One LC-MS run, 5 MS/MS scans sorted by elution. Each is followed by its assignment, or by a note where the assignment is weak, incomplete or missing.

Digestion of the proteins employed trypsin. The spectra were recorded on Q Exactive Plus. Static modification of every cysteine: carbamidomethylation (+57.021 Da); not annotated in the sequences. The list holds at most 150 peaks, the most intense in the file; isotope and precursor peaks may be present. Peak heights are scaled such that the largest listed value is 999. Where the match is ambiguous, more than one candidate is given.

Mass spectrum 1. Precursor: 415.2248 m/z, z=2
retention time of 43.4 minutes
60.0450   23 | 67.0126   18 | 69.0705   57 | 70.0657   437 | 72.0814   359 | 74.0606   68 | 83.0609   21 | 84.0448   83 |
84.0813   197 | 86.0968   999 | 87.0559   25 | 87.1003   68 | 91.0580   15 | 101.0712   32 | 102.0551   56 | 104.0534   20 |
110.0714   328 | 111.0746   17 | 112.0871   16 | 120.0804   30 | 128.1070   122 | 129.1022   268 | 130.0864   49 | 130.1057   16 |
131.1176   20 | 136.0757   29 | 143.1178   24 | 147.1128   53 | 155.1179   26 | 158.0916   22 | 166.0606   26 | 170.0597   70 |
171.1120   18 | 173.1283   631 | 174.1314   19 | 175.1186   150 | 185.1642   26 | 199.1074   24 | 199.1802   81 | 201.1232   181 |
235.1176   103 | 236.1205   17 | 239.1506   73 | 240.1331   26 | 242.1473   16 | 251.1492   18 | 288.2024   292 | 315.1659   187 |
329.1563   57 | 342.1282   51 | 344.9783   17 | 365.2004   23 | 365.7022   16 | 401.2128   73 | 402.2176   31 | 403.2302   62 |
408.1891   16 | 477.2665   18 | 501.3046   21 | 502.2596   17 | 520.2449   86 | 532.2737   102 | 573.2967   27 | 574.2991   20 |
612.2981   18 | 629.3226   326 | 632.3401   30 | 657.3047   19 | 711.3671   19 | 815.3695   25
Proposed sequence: SLPELDR 0.40 / VTPEDLR 0.20
The evidence is split between these peptides.
Peak identities for the leading candidate: y1 +R at 175.12, y3 +LD at 403.23, y4 +E at 532.27, y5 +P at 629.32, y5++ at 315.17, b2 +SL at 201.12, y1-NH3 at 158.09, y5-NH3 at 612.30, a1 at 60.05, a2 at 173.13, imm. P at 70.07, imm. E-H2O at 84.04, imm. L/I at 86.10, imm. E at 102.06, imm. R-NH3 at 112.09, imm. L/I isotope at 87.10, a2 isotope at 174.13

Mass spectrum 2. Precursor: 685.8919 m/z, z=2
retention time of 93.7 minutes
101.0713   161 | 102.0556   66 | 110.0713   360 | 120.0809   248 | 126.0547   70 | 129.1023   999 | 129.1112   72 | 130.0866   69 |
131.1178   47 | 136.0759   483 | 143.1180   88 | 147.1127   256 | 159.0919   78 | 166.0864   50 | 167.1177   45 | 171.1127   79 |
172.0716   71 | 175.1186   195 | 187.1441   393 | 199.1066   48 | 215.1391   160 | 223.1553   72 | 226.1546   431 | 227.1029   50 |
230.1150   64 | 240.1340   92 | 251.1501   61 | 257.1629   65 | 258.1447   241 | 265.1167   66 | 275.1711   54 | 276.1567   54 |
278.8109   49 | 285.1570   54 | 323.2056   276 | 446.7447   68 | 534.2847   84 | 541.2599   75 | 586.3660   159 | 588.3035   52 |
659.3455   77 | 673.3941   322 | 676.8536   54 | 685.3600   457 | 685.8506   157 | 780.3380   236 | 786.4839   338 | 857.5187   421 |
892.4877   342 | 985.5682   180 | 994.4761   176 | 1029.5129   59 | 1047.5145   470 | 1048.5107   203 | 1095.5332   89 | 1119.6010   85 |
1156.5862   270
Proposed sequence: AVNTQALSGAGILR 0.98
Peak identities: y1 +R at 175.12, y6 at 586.37, y7 +S at 673.39, y8 +L at 786.48, y9 +A at 857.52, y10 +Q at 985.57, b2 +AV at 171.11, b3 +N at 285.16, a2 at 143.12, a3 at 257.16, internal LSG-H2O at 240.13, internal LSG at 258.14, imm. Q at 101.07

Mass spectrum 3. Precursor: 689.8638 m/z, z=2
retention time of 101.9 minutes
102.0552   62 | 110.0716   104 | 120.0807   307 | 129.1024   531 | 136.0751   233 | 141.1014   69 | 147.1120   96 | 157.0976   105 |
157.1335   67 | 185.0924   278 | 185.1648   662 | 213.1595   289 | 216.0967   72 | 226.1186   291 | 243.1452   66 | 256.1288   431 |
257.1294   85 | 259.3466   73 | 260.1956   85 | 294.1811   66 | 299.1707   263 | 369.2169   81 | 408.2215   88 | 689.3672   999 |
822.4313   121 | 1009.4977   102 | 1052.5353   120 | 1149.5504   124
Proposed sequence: none found

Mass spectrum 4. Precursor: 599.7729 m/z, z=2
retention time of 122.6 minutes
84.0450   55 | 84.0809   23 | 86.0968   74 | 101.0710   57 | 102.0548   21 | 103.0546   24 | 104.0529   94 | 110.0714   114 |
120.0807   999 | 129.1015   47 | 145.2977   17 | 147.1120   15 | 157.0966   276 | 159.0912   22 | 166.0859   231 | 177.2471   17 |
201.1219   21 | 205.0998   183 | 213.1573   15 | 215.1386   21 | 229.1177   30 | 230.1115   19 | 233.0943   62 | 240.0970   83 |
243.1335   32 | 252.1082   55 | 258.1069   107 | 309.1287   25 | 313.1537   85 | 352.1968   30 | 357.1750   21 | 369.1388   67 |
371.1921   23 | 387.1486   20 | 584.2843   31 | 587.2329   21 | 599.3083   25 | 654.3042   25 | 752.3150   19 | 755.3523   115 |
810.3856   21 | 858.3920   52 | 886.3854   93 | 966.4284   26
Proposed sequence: not identified

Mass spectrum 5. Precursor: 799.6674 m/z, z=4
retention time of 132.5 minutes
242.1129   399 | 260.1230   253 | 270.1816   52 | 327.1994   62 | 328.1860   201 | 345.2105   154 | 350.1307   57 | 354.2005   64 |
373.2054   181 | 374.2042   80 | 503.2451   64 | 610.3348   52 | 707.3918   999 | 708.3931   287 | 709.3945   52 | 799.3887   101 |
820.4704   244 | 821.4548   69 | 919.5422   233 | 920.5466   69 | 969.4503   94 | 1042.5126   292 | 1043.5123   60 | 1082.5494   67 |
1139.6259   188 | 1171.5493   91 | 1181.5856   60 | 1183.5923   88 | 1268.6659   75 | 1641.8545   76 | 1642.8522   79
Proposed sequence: no peptide assigned